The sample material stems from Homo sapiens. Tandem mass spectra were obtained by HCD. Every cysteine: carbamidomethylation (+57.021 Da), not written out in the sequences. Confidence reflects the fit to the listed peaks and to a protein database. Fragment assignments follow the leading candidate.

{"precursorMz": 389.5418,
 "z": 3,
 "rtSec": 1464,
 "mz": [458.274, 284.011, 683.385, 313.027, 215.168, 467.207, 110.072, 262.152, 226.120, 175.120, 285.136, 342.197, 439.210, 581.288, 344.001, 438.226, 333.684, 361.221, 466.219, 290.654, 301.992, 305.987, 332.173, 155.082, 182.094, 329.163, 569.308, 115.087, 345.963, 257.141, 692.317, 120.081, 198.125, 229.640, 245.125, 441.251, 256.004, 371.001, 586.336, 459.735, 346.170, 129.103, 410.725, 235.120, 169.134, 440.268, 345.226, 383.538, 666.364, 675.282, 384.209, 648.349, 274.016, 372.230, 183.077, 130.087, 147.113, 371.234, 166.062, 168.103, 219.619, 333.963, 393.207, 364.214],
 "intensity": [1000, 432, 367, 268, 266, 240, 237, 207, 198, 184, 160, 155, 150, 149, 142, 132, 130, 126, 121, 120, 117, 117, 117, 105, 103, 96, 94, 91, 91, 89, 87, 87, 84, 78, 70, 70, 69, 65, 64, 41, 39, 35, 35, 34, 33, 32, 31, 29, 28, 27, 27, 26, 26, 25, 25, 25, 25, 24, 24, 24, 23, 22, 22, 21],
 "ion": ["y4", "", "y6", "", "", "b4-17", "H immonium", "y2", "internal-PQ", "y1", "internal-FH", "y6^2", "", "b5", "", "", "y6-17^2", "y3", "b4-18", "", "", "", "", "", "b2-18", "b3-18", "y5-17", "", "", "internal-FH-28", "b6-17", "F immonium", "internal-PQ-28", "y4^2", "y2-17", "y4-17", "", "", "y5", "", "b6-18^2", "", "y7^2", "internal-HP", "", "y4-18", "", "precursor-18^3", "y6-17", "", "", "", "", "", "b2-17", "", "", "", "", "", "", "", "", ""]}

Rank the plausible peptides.
QAFHPQPVSR (firm, 99%)

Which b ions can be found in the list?
b5.

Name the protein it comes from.
Leucine-rich repeats and immunoglobulin-like domains protein 1 (LRIG1, Q96JA1), residues 945 to 954.